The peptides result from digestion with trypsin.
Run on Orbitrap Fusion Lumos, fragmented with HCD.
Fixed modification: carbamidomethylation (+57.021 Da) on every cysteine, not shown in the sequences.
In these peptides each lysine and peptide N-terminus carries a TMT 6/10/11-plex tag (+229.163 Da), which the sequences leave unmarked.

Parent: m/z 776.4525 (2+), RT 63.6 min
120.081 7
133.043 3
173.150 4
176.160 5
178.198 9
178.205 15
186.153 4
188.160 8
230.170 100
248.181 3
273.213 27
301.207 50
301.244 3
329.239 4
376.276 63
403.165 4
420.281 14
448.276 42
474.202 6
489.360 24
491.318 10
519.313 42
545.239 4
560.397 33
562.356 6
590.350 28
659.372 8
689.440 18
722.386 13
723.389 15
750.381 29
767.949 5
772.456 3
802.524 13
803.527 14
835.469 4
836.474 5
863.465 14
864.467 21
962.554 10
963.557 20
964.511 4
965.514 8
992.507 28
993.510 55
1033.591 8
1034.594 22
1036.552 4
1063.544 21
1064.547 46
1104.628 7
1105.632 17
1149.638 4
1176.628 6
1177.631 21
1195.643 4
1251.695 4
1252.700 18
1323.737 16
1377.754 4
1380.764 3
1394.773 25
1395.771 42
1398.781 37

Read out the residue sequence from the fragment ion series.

Precursor neutral mass is 1550.890 Da (m/z 776.4525, charge state 2+).

Reading from the C-terminal end, the y series starts at water plus a proton (19.018):
y1 376.276: +357.258 = K(+229.16)
y2 489.360: +113.084 = L/I
y3 560.397: +71.037 = A
y4 689.440: +129.043 = E
y5 802.524: +113.084 = L/I
y6 962.554: +160.030 = C(+57.02)
y7 1033.591: +71.037 = A
y8 1104.628: +71.037 = A
y9 1251.695: +147.067 = F
Gap from the last y ion to MH+: 300.20 = A with the terminal +229.16

The b series is read from the N-terminus and starts from a proton (1.007):
b1 301.207: +300.200 = A with the terminal +229.16
b2 448.276: +147.069 = F
b3 519.313: +71.037 = A
b4 590.350: +71.037 = A
b5 750.381: +160.031 = C(+57.02)
b6 863.465: +113.084 = L/I
b7 992.507: +129.042 = E
b8 1063.544: +71.037 = A
b9 1176.628: +113.084 = L/I
Taking water and the last b ion from MH+ leaves 357.26 = K(+229.16)

The assignment is AFAACLEAIK, and calculation gives its mass as 1550.890 Da. The steps do not tell L from I, so the letters chosen there are not shown by the ladders.

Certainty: 99%
Labelled peaks: [(376.276, "y1"), (489.360, "y2"), (560.397, "y3"), (689.440, "y4"), (802.524, "y5"), (962.554, "y6"), (1033.591, "y7"), (1104.628, "y8"), (1251.695, "y9"), (301.207, "b1"), (448.276, "b2"), (519.313, "b3"), (590.350, "b4"), (750.381, "b5"), (863.465, "b6"), (992.507, "b7"), (1063.544, "b8"), (1176.628, "b9"), (273.213, "a1"), (420.281, "a2"), (491.318, "a3"), (562.356, "a4"), (722.386, "a5"), (835.469, "a6"), (964.511, "a7"), (403.165, "int. CLE"), (474.202, "int. ACLE"), (120.081, "immonium F"), (133.043, "immonium C(cam)"), (230.170, "tag ion"), (803.527, "y5 isotope")]